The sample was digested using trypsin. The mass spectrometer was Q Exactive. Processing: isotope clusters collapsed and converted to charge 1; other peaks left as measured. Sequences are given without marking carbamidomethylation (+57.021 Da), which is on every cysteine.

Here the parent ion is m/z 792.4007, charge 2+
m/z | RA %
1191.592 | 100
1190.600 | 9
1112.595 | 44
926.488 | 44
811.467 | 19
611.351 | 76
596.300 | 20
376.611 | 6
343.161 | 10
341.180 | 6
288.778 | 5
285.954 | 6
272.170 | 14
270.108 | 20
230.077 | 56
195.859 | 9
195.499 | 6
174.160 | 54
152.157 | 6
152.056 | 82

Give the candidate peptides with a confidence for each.
DNLESVDSIPELPR, very strong

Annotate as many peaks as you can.
230.077	b2
272.170	y2
343.161	b3
611.351	y5
811.467	y7
926.488	y8
1112.595	y10

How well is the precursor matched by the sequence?
m/z calculated: 792.3992. Resulting error: +1.9 ppm.